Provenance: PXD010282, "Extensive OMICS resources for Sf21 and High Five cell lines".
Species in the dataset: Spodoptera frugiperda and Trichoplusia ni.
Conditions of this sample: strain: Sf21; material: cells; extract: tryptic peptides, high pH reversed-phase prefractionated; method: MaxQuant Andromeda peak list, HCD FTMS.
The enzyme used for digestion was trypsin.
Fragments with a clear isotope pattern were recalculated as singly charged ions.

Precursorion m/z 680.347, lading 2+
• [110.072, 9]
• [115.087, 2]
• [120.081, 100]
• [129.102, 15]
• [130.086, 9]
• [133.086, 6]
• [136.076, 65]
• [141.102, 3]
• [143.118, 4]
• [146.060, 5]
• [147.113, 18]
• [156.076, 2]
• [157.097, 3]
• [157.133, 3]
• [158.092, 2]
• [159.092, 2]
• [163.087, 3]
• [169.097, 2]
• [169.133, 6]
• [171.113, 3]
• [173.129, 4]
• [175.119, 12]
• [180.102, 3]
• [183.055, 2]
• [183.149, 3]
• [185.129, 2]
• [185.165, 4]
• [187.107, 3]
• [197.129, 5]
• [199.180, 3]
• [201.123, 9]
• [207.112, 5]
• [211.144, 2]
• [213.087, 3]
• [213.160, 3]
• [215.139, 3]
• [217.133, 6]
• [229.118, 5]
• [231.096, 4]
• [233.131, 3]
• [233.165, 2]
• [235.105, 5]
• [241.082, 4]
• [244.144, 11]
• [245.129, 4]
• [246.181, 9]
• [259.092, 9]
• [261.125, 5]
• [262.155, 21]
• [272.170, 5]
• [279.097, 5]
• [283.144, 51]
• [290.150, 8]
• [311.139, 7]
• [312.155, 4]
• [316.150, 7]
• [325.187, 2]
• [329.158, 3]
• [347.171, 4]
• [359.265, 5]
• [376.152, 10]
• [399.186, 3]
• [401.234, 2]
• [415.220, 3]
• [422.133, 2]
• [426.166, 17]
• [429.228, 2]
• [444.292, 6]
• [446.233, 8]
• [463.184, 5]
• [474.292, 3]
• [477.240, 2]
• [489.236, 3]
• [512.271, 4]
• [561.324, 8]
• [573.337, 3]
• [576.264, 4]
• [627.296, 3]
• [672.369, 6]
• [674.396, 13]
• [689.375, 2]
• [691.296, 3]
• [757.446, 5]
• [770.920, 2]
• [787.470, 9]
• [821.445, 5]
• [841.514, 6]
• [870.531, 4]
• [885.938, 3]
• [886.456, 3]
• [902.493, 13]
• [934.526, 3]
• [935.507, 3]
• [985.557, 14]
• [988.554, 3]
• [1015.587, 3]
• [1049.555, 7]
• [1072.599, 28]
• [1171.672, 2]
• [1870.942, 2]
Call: FYDLM[+15.9949]ISDIVK
Chance of being right: 0.99
Next best: n/a
Calculated monoisotopic mass: 1358.6792 Da | Explained intensity: 55% | Backbone bonds with an ion: 8 of 10 | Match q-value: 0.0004 | Species: Spodoptera frugiperda | Precursor neutral mass: 1358.679 Da | Order taken from the database: F1-Y2, M5-I6
Fragment matches:
m/z 120.08: Imm-F
m/z 129.10: y1-H2O
m/z 130.09: y1-NH3
m/z 136.08: Imm-Y
m/z 147.11: y1
m/z 173.13: IS-CO internal
m/z 185.17: IV-CO internal
m/z 201.12: IS internal
m/z 213.16: IV internal
m/z 229.12: DL internal
m/z 233.13: LM[+15.9949]-CO internal
m/z 246.18: y2
m/z 261.13: LM[+15.9949] internal
m/z 279.10: YD internal
m/z 283.14: a2
m/z 311.14: b2
m/z 316.15: ISD internal
m/z 359.27: y3
m/z 376.15: DLM[+15.9949] internal
m/z 415.22: SDIV internal
m/z 426.17: b3
m/z 463.18: M[+15.9949]ISD internal
m/z 474.29: y4
m/z 489.24: DLM[+15.9949]I internal
m/z 561.32: y5
m/z 757.45: y7-CH4SO
m/z 821.45: y7
m/z 870.53: y8-CH4SO
m/z 934.53: y8
m/z 985.56: y9-CH4SO
m/z 1049.56: y9